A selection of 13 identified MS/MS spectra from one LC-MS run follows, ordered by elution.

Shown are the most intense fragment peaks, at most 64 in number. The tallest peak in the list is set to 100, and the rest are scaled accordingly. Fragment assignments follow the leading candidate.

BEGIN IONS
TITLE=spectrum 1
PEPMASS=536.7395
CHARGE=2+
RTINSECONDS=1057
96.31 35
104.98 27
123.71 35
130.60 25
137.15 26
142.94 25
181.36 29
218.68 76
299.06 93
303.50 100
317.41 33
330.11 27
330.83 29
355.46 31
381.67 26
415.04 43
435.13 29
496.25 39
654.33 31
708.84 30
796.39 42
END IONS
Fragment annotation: 330.11 = b3-H2O | 496.25 = y4 | 654.33 = y6 | 796.39 = y8
Best candidate: EM[+15.9949]AASAPHDK 0.90
Source protein: LD05256p (Ntan1, Q8MSD1) | Measured neutral mass: 1071.464 Da | Order not fixed by the main ion series: E1-M2, S5-A6, P7-K10

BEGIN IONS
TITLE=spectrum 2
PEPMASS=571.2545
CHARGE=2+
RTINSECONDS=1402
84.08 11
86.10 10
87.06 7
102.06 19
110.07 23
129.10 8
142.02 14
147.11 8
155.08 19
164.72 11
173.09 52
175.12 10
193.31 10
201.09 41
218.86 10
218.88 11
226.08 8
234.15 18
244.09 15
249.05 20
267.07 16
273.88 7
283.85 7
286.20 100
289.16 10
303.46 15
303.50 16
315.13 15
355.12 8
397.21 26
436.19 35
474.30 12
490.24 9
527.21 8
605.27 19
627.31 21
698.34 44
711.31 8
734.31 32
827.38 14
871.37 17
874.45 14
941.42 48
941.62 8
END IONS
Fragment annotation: 84.08 = imm. K-NH3 | 87.06 = imm. N | 102.06 = imm. E | 129.10 = y1-H2O | 147.11 = y1 | 173.09 = a2 | 201.09 = b2 | 234.15 = y2 | 315.13 = b3 | 397.21 = y3 | 527.21 = y9-NH3²⁺ | 627.31 = y5 | 698.34 = y6 | 827.38 = y7 | 941.42 = y8
Best candidate: AENEATEYSK 0.99
Source protein: KIF-binding protein (CG14043, Q9VMX1) | Measured neutral mass: 1140.494 Da | Order not fixed by the main ion series: A1-E2, T6-E7

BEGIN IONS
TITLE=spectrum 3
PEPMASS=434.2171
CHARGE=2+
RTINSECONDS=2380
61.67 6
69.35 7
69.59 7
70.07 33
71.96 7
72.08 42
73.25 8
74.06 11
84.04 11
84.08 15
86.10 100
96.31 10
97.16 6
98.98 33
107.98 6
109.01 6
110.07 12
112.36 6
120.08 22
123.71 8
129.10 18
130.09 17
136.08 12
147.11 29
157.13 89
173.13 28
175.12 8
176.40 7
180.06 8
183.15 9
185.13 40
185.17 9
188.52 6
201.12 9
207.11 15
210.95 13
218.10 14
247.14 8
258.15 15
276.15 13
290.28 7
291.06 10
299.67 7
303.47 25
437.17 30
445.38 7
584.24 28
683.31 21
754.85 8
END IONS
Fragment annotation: 72.08 = imm. V | 84.04 = imm. E-H2O | 84.08 = imm. K-NH3 | 86.10 = imm. L/I | 120.08 = imm. F | 129.10 = y1-H2O | 130.09 = y1-NH3 | 147.11 = y1 | 157.13 = a2 | 185.13 = b2 | 247.14 = int VF | 258.15 = y2-H2O | 276.15 = y2 | 291.06 = int C[+58.0055]E | 437.17 = y3 | 584.24 = y4 | 683.31 = y5
Best candidate: ALVFC[+58.0055]EK 0.90
Source protein: Methionine--tRNA ligase, cytoplasmic (MetRS, A1ZBE9) | Measured neutral mass: 866.420 Da

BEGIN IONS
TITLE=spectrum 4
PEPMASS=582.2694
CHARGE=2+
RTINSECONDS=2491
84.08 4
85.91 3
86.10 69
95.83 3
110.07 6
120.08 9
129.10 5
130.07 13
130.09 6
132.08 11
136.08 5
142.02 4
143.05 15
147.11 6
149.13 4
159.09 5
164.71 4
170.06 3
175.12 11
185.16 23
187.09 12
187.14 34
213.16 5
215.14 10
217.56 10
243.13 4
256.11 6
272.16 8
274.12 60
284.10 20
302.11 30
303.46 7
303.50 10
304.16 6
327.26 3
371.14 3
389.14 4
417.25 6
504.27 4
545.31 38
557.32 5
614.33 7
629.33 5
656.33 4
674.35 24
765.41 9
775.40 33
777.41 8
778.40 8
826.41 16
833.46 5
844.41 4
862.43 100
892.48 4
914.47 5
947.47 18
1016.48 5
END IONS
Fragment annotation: 86.10 = imm. L/I | 159.09 = imm. W | 175.12 = y1 | 215.14 = int LE-CO | 243.13 = int LE | 274.12 = a2 | 284.10 = b2-H2O | 302.11 = b2 | 304.16 = y2 | 371.14 = b3-H2O | 389.14 = b3 | 417.25 = y3 | 545.31 = y5 | 674.35 = y6 | 775.40 = y7 | 844.41 = y8-H2O | 862.43 = y8
Best candidate: DWSTEGALER 0.99
Source protein: Carnosine N-methyltransferase unmet (unmet, Q9I7X6) | Measured neutral mass: 1162.524 Da | Order not fixed by the main ion series: D1-W2, G6-A7

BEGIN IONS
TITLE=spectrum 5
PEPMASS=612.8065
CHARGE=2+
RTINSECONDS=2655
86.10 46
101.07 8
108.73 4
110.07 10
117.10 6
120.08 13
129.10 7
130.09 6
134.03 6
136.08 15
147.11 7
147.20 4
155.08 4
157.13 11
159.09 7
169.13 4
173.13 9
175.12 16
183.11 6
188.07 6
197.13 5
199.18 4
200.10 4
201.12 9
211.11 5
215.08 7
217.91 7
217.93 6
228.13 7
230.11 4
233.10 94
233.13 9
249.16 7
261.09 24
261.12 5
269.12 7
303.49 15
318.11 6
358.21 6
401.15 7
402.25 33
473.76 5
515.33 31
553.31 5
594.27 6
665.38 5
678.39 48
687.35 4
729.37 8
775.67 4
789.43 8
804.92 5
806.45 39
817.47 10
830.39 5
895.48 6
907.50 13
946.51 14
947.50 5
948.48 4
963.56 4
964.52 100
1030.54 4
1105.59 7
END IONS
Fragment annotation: 86.10 = imm. L/I | 101.07 = imm. Q | 134.03 = a1 | 136.08 = imm. Y | 175.12 = y1 | 228.13 = int GAV | 230.11 = int TQ | 233.10 = a2 | 261.09 = b2 | 318.11 = b3 | 401.15 = b4-H2O | 402.25 = y4 | 473.76 = y9-H2O²⁺ | 515.33 = y5 | 678.39 = y6 | 789.43 = y7-NH3 | 806.45 = y7 | 907.50 = y8 | 946.51 = y9-H2O | 947.50 = y9-NH3 | 964.52 = y9
Best candidate: C[+58.0055]VGTQYLGAVR 0.90
Measured neutral mass: 1223.598 Da

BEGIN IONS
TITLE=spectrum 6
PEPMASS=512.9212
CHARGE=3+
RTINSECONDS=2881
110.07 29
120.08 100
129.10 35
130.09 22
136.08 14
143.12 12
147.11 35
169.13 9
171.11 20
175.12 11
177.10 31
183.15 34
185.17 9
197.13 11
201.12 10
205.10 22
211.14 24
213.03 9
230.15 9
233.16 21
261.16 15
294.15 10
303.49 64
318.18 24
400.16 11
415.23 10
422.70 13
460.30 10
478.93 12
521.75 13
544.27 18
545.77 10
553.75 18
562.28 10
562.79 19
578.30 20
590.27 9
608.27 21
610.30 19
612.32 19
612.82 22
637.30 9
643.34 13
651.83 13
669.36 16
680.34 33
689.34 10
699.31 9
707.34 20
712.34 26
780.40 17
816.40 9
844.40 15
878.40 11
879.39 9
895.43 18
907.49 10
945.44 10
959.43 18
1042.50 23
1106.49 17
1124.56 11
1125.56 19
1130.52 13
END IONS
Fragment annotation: 110.07 = imm. H | 120.08 = imm. F | 129.10 = y1-H2O | 130.09 = y1-NH3 | 143.12 = a2 | 147.11 = y1 | 171.11 = b2 | 230.15 = y2-CH4SO | 294.15 = y2 | 318.18 = b3 | 400.16 = int FDH | 415.23 = y4-CH4SO | 422.70 = y7²⁺ | 521.75 = y9-CH4SO²⁺ | 544.27 = y5-CH4SO | 553.75 = y9²⁺ | 578.30 = y10-CH4SO²⁺ | 590.27 = y5-H2O | 608.27 = y5 | 610.30 = y10²⁺ | 680.34 = y12-CH4SO²⁺ | 689.34 = y6-H2O | 707.34 = y6 | 712.34 = y12²⁺ | 780.40 = y7-CH4SO | 844.40 = y7 | 895.43 = y8-CH4SO | 959.43 = y8 | 1042.50 = y9-CH4SO | 1106.49 = y9
Best candidate: IGFLFDHVEANM[+15.9949]K 0.99
Source protein: 7-methylguanosine phosphate-specific 5'-nucleotidase (cN-IIIB, Q9W197) | Measured neutral mass: 1535.742 Da | Order not fixed by the main ion series: E9-N11

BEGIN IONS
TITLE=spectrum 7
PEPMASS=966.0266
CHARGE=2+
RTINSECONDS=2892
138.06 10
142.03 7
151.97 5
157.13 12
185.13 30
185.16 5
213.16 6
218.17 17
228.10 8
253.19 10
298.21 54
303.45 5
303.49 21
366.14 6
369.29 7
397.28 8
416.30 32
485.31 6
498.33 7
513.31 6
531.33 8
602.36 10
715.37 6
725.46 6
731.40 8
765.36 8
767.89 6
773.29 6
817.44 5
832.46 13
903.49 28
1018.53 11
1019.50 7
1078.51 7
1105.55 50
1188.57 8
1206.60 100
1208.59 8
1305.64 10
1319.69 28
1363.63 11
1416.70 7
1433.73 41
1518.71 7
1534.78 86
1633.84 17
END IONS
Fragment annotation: 157.13 = a2 | 185.13 = b2 | 185.16 = int LV-CO | 213.16 = int LV | 298.21 = b3 | 369.29 = a4 | 397.28 = b4 | 416.30 = y3 | 498.33 = b5 | 531.33 = y4 | 602.36 = y5 | 725.46 = b7 | 731.40 = y6 | 767.89 = y14²⁺ | 832.46 = y7 | 903.49 = y8 | 1018.53 = y9 | 1105.55 = y10 | 1206.60 = y11 | 1319.69 = y12 | 1416.70 = y13-NH3 | 1433.73 = y13 | 1534.78 = y14 | 1633.84 = y15
Best candidate: AILVTNLTSDATEADLRK 0.99
Source protein: DNA-binding protein modulo (mod, P13469) | Measured neutral mass: 1930.039 Da | Order not fixed by the main ion series: A1-I2, L16-K18

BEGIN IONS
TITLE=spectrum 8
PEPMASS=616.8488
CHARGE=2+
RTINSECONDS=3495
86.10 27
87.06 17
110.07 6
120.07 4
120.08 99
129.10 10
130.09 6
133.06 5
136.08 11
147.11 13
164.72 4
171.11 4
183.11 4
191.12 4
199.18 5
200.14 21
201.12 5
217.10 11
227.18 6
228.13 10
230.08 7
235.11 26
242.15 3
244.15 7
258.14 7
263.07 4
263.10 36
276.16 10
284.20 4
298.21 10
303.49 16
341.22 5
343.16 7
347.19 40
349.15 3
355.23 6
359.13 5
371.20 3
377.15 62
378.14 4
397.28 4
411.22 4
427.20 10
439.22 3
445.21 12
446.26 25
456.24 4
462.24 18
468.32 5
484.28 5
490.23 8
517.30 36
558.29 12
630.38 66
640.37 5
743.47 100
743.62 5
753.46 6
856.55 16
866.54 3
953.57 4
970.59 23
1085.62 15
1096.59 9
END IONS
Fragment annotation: 86.10 = imm. L/I | 87.06 = imm. N | 120.08 = imm. F | 129.10 = y1-H2O | 130.09 = y1-NH3 | 147.11 = y1 | 171.11 = int AV | 199.18 = int IL-CO | 200.14 = int NI-CO | 227.18 = int IL | 228.13 = int NI | 230.08 = int DN | 235.11 = a2 | 242.15 = int AVA | 258.14 = y2-H2O | 263.10 = b2 | 276.16 = y2 | 284.20 = int LAV | 298.21 = int LLA | 341.22 = int NIL | 343.16 = int DNI | 347.19 = y3 | 349.15 = a3 | 355.23 = int LAVA | 359.13 = b3-H2O | 371.20 = int AVAE | 377.15 = b3 | 397.28 = int LLAV | 446.26 = y4 | 456.24 = int DNIL | 462.24 = a4 | 490.23 = b4 | 517.30 = y5 | 630.38 = y6 | 743.47 = y7 | 856.55 = y8 | 953.57 = y9-NH3 | 970.59 = y9 | 1085.62 = y10
Best candidate: FDNILLAVAEK 0.99
Source protein: Nuclear migration protein nudC (nudC, Q9VVA6) | Measured neutral mass: 1231.683 Da | Order not fixed by the main ion series: none

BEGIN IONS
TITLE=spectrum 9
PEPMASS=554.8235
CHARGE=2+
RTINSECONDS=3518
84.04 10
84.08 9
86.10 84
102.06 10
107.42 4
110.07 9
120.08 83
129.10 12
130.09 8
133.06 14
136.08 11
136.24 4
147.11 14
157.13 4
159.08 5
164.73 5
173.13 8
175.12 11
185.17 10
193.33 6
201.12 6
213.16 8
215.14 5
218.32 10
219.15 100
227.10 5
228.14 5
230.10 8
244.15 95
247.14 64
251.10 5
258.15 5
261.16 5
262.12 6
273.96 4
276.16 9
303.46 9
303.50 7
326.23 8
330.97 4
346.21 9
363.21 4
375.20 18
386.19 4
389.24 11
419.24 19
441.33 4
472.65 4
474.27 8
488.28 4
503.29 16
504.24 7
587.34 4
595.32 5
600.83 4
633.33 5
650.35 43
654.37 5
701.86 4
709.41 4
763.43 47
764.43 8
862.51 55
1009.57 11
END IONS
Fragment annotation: 84.04 = imm. E-H2O | 84.08 = imm. K-NH3 | 86.10 = imm. L/I | 102.06 = imm. E | 120.08 = imm. F | 129.10 = y1-H2O | 130.09 = y1-NH3 | 147.11 = y1 | 185.17 = int VI-CO | 213.16 = int VI | 219.15 = a2 | 228.14 = int NL | 247.14 = b2 | 258.15 = y2-H2O | 261.16 = int IF | 262.12 = int FN | 276.16 = y2 | 346.21 = b3 | 375.20 = int IFN | 389.24 = y3 | 474.27 = int VIFN | 488.28 = int IFNL | 503.29 = y4 | 504.24 = int FNLE | 633.33 = y5-NH3 | 650.35 = y5 | 763.43 = y6 | 862.51 = y7 | 1009.57 = y8
Best candidate: VFVIFNLEK 0.99
Source protein: E3 ubiquitin-protein ligase hyd (hyd, P51592) | Measured neutral mass: 1107.632 Da | Order not fixed by the main ion series: none

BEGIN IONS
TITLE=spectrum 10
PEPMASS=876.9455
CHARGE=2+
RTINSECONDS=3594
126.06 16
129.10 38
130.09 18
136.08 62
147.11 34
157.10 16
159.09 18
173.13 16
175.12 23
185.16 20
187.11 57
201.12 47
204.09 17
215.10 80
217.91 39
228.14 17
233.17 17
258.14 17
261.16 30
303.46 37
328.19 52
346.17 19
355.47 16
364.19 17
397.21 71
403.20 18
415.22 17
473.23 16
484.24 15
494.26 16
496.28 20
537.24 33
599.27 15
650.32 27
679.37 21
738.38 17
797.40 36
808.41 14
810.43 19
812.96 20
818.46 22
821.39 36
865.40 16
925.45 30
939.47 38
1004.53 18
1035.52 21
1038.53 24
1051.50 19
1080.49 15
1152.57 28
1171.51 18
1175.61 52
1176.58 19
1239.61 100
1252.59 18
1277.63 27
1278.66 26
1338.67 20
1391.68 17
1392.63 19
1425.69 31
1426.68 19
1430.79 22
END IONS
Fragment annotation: 129.10 = y1-H2O | 130.09 = y1-NH3 | 147.11 = y1 | 173.13 = int LS-CO | 187.11 = a2 | 201.12 = int LS | 215.10 = b2 | 228.14 = int NL | 261.16 = y2 | 328.19 = b3 | 397.21 = b4-H2O | 415.22 = b4 | 473.23 = y4-CH4SO | 496.28 = b5-H2O | 537.24 = y4 | 650.32 = y5 | 797.40 = y6 | 810.43 = b8-H2O | 925.45 = y7 | 939.47 = b9-NH3 | 1038.53 = y8 | 1152.57 = y9 | 1175.61 = y10-CH4SO | 1239.61 = y10 | 1338.67 = y11 | 1425.69 = y12
Best candidate: DVLSVSNLQFLM[+15.9949]ENK 0.99
Source protein: Signal recognition particle 19 kDa protein (Srp19, P49963) | Measured neutral mass: 1751.876 Da | Order not fixed by the main ion series: D1-V2, M12-E13

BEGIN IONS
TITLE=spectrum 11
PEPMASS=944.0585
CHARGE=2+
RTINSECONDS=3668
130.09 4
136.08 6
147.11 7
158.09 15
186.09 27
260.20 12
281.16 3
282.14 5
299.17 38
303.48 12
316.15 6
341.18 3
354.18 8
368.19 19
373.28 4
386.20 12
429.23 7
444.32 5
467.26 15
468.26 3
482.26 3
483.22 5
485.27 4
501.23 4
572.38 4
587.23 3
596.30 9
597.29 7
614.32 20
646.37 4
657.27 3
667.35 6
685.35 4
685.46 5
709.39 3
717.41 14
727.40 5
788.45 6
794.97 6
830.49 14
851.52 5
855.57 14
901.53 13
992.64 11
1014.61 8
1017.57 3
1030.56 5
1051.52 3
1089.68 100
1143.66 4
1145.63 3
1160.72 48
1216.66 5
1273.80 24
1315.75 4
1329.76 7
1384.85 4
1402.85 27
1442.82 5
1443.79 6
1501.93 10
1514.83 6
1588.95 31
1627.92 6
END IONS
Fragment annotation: 130.09 = y1-NH3 | 147.11 = y1 | 158.09 = a2 | 186.09 = b2 | 260.20 = y2 | 281.16 = b3-H2O | 282.14 = b3-NH3 | 299.17 = b3 | 316.15 = int SVE | 368.19 = b4-H2O | 373.28 = y3 | 386.20 = b4 | 429.23 = int ISVE | 444.32 = y4 | 467.26 = b5-H2O | 485.27 = b5 | 572.38 = y5 | 596.30 = b6-H2O | 597.29 = b6-NH3 | 614.32 = b6 | 646.37 = int PHGLLQ | 685.46 = y6 | 709.39 = b7-H2O | 727.40 = b7 | 794.97 = y15²⁺ | 851.52 = y16²⁺ | 855.57 = y8 | 992.64 = y9 | 1089.68 = y10 | 1160.72 = y11 | 1273.80 = y12 | 1315.75 = b13 | 1384.85 = y13-H2O | 1402.85 = y13 | 1443.79 = b14 | 1501.93 = y14 | 1514.83 = b15 | 1588.95 = y15 | 1627.92 = b16
Best candidate: NAISVEIAPHGLLQAILK 0.99
Measured neutral mass: 1886.102 Da | Order not fixed by the main ion series: N1-A2, G11-L12

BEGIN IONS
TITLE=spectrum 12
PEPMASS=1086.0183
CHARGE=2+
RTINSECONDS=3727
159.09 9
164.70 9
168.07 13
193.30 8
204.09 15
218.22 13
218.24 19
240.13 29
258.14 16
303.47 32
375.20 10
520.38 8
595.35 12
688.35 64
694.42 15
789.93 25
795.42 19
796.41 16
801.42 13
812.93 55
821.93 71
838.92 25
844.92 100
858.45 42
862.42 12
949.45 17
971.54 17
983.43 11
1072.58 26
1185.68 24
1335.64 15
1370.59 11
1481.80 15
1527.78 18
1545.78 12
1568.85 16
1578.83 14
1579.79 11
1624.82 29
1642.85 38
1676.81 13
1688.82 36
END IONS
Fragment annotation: 258.14 = y2-H2O | 688.35 = y6 | 801.42 = y7 | 858.45 = y8 | 971.54 = y9 | 1072.58 = y10 | 1185.68 = y11 | 1370.59 = b12
Best candidate: YANM[+15.9949]SC[+58.0055]EILTLGLPSLDEK 0.90
Source protein: Fiery mountain, isoform D (fmt, M9PEH8) | Measured neutral mass: 2170.022 Da

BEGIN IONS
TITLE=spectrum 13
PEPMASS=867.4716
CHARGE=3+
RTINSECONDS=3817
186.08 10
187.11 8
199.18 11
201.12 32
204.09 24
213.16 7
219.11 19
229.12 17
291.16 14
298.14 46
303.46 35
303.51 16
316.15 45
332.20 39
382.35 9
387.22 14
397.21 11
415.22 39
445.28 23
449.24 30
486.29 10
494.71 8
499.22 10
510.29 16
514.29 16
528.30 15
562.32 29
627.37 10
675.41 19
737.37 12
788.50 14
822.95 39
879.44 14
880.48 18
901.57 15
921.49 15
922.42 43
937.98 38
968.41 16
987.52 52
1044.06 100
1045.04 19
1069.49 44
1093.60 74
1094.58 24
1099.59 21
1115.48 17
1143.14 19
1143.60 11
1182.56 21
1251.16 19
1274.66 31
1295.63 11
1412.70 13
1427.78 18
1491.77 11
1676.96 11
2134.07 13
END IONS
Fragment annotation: 187.11 = b2 | 201.12 = int EV-CO | 213.16 = int VL | 229.12 = int EV | 291.16 = y3 | 298.14 = b3-H2O | 316.15 = b3 | 387.22 = a4 | 397.21 = b4-H2O | 415.22 = b4 | 449.24 = y5 | 486.29 = a5 | 514.29 = b5 | 562.32 = y6 | 627.37 = b6 | 675.41 = y7 | 788.50 = y8 | 822.95 = y15²⁺ | 880.48 = y16²⁺ | 901.57 = y9 | 937.98 = y17²⁺ | 987.52 = y18²⁺ | 1044.06 = y19²⁺ | 1093.60 = y20²⁺ | 1143.14 = y21²⁺ | 1251.16 = y23²⁺ | 1274.66 = y12
Best candidate: VSEVVLVDDTRLPC[+58.0055]DLLILGTGSK 0.90
Measured neutral mass: 2599.393 Da

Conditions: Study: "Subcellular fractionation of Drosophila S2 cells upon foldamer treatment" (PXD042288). Origin (species): Drosophila melanogaster. The study examines how synthetic foldamers that mimic double-stranded DNA affect the chromatin-bound proteome, with a focus on interference with the origin recognition complex. Drosophila cells were grown with 10 µM foldamer or without foldamer for 48 h, then separated into subcellular fractions for proteomic comparison. Cells were separated with a subcellular protein fractionation kit with an adapted MNase step, then digested by iST with SP3. Peptides were run on nanoLC C18 with a 50-min gradient and DDA on a Q Exactive HF or Orbitrap Exploris 480. The sample: material: cultured cells; medium: Schneider's Drosophila medium; time: 48 h. Enzyme: trypsin. The instrument in this experiment was Q Exactive HF; ions were fragmented by HCD.